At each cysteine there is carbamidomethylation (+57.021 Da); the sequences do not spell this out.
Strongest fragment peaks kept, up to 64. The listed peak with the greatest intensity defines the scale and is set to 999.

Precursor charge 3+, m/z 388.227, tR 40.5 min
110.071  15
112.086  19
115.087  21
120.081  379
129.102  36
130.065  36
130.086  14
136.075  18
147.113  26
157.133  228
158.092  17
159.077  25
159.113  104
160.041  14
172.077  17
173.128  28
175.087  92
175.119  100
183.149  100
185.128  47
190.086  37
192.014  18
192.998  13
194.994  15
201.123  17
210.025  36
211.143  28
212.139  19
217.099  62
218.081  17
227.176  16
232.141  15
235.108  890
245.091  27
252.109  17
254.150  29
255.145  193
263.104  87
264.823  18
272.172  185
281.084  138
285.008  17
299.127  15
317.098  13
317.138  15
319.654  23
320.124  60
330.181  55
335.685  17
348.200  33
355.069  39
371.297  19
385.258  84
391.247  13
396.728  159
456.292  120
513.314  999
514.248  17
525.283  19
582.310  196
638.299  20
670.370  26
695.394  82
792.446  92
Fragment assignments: y1 175.119; y2 232.141; y5 525.283; y6 582.310; y7 695.394; y7 2+ 348.200; y8 792.446; y8 2+ 396.728; b2 185.128; y1-NH3 158.092; b3-H2O 254.150; a2 157.133; Imm-H 110.071; Imm-R-NH3 112.086
Candidate: AISVPLGGHVGR
Confidence: very high
Also possible: none
Modified residues: none; Elemental formula: C51H87N17O14; Share of listed intensity explained: 20%; Observed mass: 1161.659 Da; Order taken from the database: A1-I2, S3-V4, G8-V10

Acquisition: Species listed for the study: Mus musculus and Rattus norvegicus. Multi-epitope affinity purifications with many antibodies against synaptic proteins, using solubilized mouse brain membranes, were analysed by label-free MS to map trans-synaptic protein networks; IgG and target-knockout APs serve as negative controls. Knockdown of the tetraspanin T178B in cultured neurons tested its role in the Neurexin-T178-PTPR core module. Sample details: genotype: T178B knockdown (shRNA); treatment: affinity purification with anti-PTPRS; method: Q Exactive HF-X, HCD top25. enzyme=trypsin.